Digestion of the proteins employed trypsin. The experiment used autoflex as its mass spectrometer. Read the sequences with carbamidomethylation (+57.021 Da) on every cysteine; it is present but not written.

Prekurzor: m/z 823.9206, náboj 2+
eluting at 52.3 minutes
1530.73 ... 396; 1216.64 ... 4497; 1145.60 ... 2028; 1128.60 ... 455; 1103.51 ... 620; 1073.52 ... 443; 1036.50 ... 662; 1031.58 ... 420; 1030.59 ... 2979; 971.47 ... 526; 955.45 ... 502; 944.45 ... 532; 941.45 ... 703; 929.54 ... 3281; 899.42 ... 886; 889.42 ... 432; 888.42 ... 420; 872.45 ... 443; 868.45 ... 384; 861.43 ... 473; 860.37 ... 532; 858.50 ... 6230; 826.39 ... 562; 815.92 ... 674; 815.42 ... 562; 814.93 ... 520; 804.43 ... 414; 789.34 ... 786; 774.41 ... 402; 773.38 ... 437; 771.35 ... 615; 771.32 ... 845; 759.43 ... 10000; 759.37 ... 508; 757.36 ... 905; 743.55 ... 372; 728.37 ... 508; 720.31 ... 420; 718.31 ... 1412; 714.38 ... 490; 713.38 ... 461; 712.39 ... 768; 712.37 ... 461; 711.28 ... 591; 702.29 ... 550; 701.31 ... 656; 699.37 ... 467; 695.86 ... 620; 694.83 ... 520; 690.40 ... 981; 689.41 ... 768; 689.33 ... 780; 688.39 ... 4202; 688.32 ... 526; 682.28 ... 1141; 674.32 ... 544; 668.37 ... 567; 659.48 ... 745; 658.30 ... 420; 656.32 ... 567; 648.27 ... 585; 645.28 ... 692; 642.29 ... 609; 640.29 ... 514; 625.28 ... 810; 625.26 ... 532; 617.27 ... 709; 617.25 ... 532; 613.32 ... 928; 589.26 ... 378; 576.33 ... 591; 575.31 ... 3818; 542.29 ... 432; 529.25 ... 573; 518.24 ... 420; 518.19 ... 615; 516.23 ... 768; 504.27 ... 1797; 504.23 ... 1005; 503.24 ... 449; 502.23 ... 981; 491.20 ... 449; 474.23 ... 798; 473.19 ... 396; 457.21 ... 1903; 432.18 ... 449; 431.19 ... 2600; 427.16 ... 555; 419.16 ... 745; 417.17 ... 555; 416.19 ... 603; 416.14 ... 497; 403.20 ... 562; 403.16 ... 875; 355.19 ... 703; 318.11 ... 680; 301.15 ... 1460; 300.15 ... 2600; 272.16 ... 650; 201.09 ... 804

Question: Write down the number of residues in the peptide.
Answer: Its length is 17 residues.

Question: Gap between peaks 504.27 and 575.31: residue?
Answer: A gap of 71.04 fits alanine (A), residue mass 71.04.

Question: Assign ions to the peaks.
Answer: [(504.27, "y5"), (575.31, "y6 +A"), (688.39, "y7 +L"), (759.43, "y8 +A"), (858.50, "y9 +V"), (929.54, "y10 +A"), (1030.59, "y11 +T"), (1145.60, "y12 +D"), (1216.64, "y13 +A"), (201.09, "b2 +AE"), (300.15, "b3 +V"), (431.19, "b4 +M"), (502.23, "b5 +A"), (617.27, "b6 +D"), (718.31, "b7 +T"), (789.34, "b8 +A"), (888.42, "b9 +V"), (1128.60, "y12-NH3"), (771.32, "b8-H2O"), (941.45, "b10-H2O"), (272.16, "a3"), (403.20, "a4"), (474.23, "a5"), (589.26, "a6"), (814.93, "parent-H2O++"), (815.42, "parent-NH3++"), (419.16, "MADT internal"), (815.92, "parent-NH3++ isotope"), (889.42, "b9 isotope")]

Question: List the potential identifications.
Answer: AEVMADTAVALASGNVK (99%)